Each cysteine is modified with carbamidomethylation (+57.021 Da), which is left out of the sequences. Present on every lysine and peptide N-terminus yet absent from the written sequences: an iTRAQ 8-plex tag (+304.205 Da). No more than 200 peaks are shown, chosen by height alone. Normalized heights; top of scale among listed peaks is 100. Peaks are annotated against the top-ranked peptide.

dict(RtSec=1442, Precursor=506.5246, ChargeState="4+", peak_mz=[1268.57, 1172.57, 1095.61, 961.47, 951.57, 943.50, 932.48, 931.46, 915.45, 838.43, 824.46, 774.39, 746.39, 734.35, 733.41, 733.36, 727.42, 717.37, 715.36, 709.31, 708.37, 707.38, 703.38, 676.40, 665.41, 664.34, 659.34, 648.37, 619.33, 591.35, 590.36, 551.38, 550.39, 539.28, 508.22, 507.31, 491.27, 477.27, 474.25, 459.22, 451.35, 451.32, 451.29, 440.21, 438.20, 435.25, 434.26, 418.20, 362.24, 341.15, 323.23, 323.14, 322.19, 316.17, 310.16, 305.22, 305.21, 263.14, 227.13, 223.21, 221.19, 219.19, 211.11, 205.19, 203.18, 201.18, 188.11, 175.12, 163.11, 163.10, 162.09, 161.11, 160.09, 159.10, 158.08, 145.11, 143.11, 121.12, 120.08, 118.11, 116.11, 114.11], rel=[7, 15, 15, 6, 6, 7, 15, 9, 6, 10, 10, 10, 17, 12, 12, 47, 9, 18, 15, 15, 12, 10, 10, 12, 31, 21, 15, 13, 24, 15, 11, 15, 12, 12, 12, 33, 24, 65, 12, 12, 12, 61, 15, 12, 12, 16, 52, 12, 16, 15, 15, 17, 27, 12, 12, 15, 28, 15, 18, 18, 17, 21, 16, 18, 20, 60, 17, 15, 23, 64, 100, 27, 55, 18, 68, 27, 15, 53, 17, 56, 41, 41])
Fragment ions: 114.11 [reporter ion], 116.11 [reporter ion], 118.11 [reporter ion], 434.26 [b(1)+], 451.32 [y(1)+], 491.27 [b(2)+], 550.39 [y(2)+], 591.35 [a(3)+], 619.33 [b(3)+], 648.37 [y(3)-NH3+], 665.41 [y(3)+], 715.36 [b(5)-H2O+], 733.36 [b(5)+], 1172.57 [b(9)+]
Assignment: EGQGGPENVSVDVK
Estimated confidence: 0.99
Modifications: only the fixed ones | Elemental formula: C72[13C]14H143N23[15N]2O30 | Intensity explained: 25% | Bond coverage: 8 of 13 | Taxon: Felis catus | Order not shown by the fragments: P6-V9, S10-V11

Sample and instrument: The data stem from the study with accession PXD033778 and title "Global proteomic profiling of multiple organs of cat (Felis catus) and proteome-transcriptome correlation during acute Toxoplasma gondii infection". The sample analysed here came from Felis catus. Recorded for this sample: time: 7 days post-infection. Enzymatic digestion was performed using trypsin. The mass spectrometer used for acquisition was TripleTOF 5600.